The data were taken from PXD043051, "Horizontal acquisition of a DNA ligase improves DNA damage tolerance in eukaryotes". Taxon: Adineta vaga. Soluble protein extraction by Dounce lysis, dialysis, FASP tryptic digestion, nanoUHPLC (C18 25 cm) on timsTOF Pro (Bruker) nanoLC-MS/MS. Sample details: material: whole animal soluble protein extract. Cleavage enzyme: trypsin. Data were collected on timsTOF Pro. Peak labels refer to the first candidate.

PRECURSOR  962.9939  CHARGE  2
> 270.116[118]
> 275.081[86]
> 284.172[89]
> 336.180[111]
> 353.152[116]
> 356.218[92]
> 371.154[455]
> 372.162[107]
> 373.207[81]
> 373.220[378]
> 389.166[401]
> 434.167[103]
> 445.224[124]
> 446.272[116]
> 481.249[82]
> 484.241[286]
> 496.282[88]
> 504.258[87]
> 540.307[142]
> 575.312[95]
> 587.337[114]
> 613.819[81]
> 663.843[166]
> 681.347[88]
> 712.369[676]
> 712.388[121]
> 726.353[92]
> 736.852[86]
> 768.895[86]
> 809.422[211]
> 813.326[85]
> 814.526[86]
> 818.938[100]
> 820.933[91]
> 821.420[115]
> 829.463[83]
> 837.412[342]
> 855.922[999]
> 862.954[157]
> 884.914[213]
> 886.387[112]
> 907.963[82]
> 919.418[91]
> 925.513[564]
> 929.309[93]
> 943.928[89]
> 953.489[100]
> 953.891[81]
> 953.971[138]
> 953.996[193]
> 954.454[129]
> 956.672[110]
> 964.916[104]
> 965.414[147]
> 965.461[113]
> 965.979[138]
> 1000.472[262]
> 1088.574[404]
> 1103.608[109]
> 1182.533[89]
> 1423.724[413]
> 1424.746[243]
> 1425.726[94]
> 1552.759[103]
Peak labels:
b4-H2O: 371.15
y3: 373.22
b4: 389.17
b5-H2O: 484.24
y11 2+: 663.84
y12 2+: 712.37
b8: 837.41
y15 2+: 862.95
y8: 925.51
p-H2O 2+: 954.00
b9: 1000.47
y9: 1088.57
y12: 1423.72
b14: 1552.76
Top candidate: (+42.01)-ASSTIPTHYPQLVDPTR
Confidence in the match: strong, 90%
Could also be: none close
Formula: C85H133N23O28
Precursor mass error: +2.2 ppm
Share of listed intensity explained: 43%
Cleavages seen: 7 of 16
Measured neutral mass: 1923.973 Da
Stretches of unproven order: A1-S2, S3-T4, T7-H8, P10-D14, P15-R17